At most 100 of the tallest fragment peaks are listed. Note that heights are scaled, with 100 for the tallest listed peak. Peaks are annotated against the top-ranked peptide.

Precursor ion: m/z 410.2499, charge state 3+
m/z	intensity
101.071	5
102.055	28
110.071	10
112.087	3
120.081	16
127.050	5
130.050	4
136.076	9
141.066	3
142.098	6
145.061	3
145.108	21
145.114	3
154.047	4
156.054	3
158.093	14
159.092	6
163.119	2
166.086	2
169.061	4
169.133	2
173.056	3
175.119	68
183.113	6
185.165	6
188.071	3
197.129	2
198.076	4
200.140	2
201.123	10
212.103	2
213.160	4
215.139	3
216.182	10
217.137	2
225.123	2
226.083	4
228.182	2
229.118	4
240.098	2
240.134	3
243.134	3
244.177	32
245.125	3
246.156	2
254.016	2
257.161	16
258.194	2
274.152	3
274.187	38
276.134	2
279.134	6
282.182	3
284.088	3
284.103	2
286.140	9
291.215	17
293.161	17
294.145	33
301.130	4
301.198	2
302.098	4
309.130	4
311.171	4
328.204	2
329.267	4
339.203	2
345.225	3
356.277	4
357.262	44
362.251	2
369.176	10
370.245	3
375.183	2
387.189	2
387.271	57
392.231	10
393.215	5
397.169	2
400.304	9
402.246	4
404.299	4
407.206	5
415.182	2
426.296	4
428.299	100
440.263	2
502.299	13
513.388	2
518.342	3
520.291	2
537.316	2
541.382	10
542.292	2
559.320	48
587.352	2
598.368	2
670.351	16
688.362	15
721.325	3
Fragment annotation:
175.119 y1
274.187 y2
387.271 y3
502.299 y4
559.320 y5
688.362 y6
244.177 b1
357.262 b2
428.299 b3
541.382 b4
158.093 y1-NH3
257.161 y2-NH3
370.245 y3-NH3
542.292 y5-NH3
670.351 y6-H2O
216.182 a1
329.267 a2
400.304 a3
513.388 a4
145.061 internal GD-CO
173.056 internal GD
185.165 internal IV-CO
201.123 internal DI-CO
213.160 internal IV
215.139 internal LE-CO
225.123 internal LE-H2O
229.118 internal DI
243.134 internal LE
284.088 internal EGD-H2O
286.140 internal GDI
302.098 internal EGD
415.182 internal LEGD
102.055 imm(E)
112.087 imm(R-NH3)
145.108 intact tag
Best match: (+144.10)-VIALEGDIVR
How sure: 0.99
Modifications: an iTRAQ 4-plex tag on the N-terminus
Molecular formula: C52[13C]3H97N14[15N]O16
Intensity explained: 67%
Backbone bonds with an ion: 9 of 9
Precursor neutral mass: 1227.728 Da
Order not fixed by the main ion series: none

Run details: Sample source (organism): Mus musculus. The sample: material: sperm; itraq mix: Cmtm4 knockout and wild type. Digestion of the proteins employed trypsin. The instrument in this experiment was Q Exactive.